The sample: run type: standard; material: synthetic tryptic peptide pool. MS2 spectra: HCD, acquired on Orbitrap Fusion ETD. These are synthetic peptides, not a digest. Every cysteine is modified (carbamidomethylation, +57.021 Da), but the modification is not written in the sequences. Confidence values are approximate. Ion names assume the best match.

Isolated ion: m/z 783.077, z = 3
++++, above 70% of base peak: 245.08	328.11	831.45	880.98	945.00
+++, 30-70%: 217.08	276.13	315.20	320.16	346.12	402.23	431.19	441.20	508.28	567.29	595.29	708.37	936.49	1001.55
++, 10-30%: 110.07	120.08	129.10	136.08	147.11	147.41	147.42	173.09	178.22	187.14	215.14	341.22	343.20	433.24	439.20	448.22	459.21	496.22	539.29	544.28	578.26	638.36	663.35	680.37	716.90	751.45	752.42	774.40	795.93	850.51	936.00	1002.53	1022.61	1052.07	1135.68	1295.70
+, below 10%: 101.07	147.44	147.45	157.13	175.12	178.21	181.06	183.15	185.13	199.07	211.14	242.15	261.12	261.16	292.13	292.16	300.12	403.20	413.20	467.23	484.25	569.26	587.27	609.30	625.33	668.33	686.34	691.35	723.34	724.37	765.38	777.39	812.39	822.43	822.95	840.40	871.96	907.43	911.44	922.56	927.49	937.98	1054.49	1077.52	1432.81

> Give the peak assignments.
- y1 +K, 147.11
- y3 +PA, 315.20
- y4 +S, 402.23
- y5 +H, 539.29
- y6 +V, 638.36
- y7 +L, 751.45
- y8 +V, 850.51
- y10 +TA, 1022.61
- y11 +I, 1135.68
- y12 +C, 1295.70
- y13 2+ +H, 716.90
- y14 2+ +A, 752.42
- y15 2+ +S, 795.93
- y16 2+ +A, 831.45
- y17 2+ +V, 880.98
- y18 2+ +Q, 945.00
- y19 2+ +L, 1001.55
- y20 2+ +T, 1052.07
- b2 +DE, 245.08
- b3 +T, 346.12
- b4 +L, 459.21
- b5 +Q, 587.27
- b6 +V, 686.34
- y1-H2O, 129.10
- y13-NH3 2+, 708.37
- y16-H2O 2+, 822.43
- y16-NH3 2+, 822.95
- y17-H2O 2+, 871.96
- y18-H2O 2+, 936.00
- y18-NH3 2+, 936.49
- b3-H2O, 328.11
- b4-H2O, 441.20
- b5-H2O, 569.26
- b6-H2O, 668.33
- a2, 217.08
- parent-NH3 3+, 777.39
- int TA, 173.09
- int TL-CO, 187.14
- int TL, 215.14
- int LQ, 242.15
- int LQV, 341.22
- int TLQ, 343.20
- imm. Q, 101.07
- imm. H, 110.07

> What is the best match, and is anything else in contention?
- DETLQVASAHCITAVLVHSPAK [very high]

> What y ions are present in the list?
y1, y3, y4, y5, y6, y7, y8, y10, y11, y12, y13, y14, y15, y16, y17, y18, y19 and y20.

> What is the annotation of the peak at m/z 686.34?
The peak at m/z 686.34 is the ion b6, which here means the first 6 residues (DETLQV), charge 1+.

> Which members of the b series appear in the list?
b2, b3, b4, b5 and b6.